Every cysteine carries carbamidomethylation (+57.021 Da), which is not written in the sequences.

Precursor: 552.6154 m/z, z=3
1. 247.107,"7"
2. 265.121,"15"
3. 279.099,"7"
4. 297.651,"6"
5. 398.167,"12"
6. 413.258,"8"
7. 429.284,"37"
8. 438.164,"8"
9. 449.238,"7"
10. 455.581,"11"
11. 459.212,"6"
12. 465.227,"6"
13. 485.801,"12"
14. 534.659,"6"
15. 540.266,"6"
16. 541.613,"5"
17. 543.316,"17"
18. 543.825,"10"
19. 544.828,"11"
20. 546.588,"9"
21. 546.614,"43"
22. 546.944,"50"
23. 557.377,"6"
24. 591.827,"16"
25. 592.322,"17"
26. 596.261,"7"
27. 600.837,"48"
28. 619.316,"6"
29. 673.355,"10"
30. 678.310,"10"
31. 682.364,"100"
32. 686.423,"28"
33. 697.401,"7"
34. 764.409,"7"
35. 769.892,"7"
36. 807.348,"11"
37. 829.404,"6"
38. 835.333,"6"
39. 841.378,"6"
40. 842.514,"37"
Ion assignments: y4 (429.284), y5 +K (557.377), y6 +E (686.423), y8 +GV (842.514), y9++ +K (485.801), y10++ +D (543.316), y11++ +D (600.837), y12++ +Y (682.364), y11-H2O++ (591.827), y11-NH3++ (592.322), y12-H2O++ (673.355), b3-H2O (438.164), a2 (265.121), prec-H2O+++ (546.614), prec-NH3+++ (546.944), int(YD) (279.099)
What it could be:
* EYYDDKGVEKPGKK	99%
Molecular formula: C74H114N18O25
Calculated monoisotopic mass: 1654.8203 Da
Error: +2.5 ppm
Share of listed intensity explained: 71%
Bonds covered: 8 of 13
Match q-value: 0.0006
Measured neutral mass: 1654.824 Da

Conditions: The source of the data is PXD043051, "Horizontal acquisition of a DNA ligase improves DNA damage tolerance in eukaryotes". Sample origin: Adineta vaga. Recorded for this sample: material: whole animal soluble protein extract. Digestion: trypsin. Instrument used: timsTOF Pro.